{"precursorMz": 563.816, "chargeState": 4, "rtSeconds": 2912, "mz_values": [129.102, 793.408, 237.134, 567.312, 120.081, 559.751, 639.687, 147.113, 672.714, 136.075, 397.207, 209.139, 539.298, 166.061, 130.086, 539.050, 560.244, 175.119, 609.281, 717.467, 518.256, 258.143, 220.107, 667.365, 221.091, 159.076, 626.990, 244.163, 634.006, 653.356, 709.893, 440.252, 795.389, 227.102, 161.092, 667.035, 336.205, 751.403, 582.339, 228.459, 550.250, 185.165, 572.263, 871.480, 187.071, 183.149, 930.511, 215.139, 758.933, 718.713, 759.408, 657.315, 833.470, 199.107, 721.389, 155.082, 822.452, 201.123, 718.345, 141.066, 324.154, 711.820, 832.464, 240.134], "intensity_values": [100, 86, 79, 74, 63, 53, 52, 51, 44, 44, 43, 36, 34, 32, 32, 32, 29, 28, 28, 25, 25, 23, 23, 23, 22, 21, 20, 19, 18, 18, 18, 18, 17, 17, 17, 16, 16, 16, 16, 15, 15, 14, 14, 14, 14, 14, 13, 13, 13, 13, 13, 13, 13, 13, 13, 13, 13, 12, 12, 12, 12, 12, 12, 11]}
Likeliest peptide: VHVPARPYRVLNNFISNQK
Certainty: high
Mods: none | Elemental formula: C102H162N32O26 | Monoisotopic mass: 2251.2338 Da | Intensity explained: 38% | Bonds covered: 7 of 18 | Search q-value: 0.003 | Protein match: Proliferation marker protein Ki-67 (MKI67, P46013) | Position in protein: 727-745
Peak identities: {"y1-H2O": 129.10, "b2": 237.13, "imm(F)": 120.08, "y16(3+)": 639.69, "y1": 147.11, "y17(3+)": 672.71, "imm(Y)": 136.08, "a2": 209.14, "y9(2+)": 539.30, "y1-NH3": 130.09, "y18(4+)": 539.05, "y2-NH3": 258.14, "b3": 336.21, "b13(2+)": 758.93, "b14(2+)": 832.46}

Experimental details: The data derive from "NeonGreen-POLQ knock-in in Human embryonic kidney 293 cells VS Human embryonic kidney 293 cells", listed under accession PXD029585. The biological material was derived from Homo sapiens. Recorded for this sample: strain: HEK-293T; material: nuclear extract; extract: mNeonGreen-Trap immunoprecipitation. Digestion: trypsin. Spectra were recorded on Orbitrap Exploris 480 using HCD fragmentation.